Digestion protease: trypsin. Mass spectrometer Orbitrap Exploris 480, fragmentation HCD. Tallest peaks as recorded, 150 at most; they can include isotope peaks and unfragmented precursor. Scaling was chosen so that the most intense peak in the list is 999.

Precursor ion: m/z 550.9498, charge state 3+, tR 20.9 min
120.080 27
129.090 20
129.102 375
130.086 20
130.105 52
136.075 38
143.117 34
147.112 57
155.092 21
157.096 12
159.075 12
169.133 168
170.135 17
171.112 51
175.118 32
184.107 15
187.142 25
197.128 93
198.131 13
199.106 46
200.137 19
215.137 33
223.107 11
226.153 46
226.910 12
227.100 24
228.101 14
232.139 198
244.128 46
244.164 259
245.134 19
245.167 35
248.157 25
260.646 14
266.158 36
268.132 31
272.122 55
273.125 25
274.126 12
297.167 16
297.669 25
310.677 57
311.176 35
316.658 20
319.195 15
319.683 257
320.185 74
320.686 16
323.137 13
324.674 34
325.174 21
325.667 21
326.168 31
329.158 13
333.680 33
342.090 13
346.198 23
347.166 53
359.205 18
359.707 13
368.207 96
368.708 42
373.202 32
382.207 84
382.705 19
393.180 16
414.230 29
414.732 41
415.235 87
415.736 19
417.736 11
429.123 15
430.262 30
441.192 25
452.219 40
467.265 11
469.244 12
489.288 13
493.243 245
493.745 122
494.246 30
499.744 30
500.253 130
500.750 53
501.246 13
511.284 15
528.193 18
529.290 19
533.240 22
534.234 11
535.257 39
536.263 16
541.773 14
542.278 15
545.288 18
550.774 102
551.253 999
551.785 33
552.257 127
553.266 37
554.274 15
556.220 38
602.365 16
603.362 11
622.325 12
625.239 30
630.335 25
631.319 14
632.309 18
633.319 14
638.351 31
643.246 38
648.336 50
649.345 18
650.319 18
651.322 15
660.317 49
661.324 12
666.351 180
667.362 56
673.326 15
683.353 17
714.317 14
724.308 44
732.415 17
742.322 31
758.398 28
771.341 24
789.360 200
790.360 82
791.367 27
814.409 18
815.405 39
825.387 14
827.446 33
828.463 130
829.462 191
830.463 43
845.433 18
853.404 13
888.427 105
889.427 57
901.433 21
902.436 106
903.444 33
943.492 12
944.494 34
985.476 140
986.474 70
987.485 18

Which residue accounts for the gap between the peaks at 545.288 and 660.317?
A gap of 115.029 fits aspartate (D), residue mass 115.027.

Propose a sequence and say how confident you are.
HKGETLPVEDDSVPK
Posterior probability: 99%

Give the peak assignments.
y1 +K (147.112), y2 +P (244.164), y4 +SV (430.262), y5 +D (545.288), y6 +D (660.317), y7 +E (789.360), y8 +V (888.427), y9 +P (985.476), y9^2 (493.243), b2 +HK (266.158), b4 +GE (452.219), b6 +TL (666.351), b6^2 (333.680), b7^2 +P (382.207), y1-H2O (129.102), y1-NH3 (130.086), y2-H2O (226.153), y7-H2O (771.341), b5-H2O (535.257), b5-H2O^2 (268.132), b6-H2O (648.336), b6-H2O^2 (324.674), b7-H2O^2 (373.202), b8-NH3 (845.433), internal PVE (326.168), internal PVED (441.192), internal PVEDD (556.220), y1-H2O 13C (130.105), y2 13C (245.167), b6-H2O^2 13C (325.174), y9^2 13C (493.745), y9^2 13C2 (494.246), b5-H2O 13C (536.263), b6-H2O 13C (649.345), y6 13C (661.324), y7 13C (790.360), y7 13C2 (791.367), y8 13C (889.427), y9 13C (986.474), y9 13C2 (987.485)

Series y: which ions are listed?
y1, y2, y4, y5, y6, y7, y8 and y9.

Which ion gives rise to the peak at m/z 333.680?
What appears at m/z 333.680 is b6^2, namely the first 6 residues (HKGETL), charge 2+.